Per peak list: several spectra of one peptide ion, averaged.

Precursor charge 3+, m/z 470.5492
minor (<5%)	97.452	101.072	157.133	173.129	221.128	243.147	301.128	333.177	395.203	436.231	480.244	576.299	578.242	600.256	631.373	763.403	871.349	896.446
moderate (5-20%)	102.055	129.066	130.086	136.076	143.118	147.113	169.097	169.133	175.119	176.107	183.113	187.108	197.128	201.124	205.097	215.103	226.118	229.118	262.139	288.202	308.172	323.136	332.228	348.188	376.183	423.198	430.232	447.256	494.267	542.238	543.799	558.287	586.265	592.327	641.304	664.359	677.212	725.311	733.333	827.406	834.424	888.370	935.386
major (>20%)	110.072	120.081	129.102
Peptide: VDGLHYFSDNKD (prob. 0.99)
Chemical formula: C62H88N16O22 | Monoisotopic mass: 1408.6259 Da | Source protein: Outer membrane porin C (ompC, P06996) | Location: 38-49
Peak assignments: 120.08 (immonium F), 110.07 (immonium H), 187.11 (a2), 423.20 (int DGLH), 308.17 (int GLH), 376.18 (y3), 136.08 (immonium Y), 262.14 (y2), 888.37 (y7), 215.10 (b2), 725.31 (y6), 578.24 (y5), 871.35 (y7-NH3)

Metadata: This sample is of Escherichia coli origin. Fragmentation type: HCD.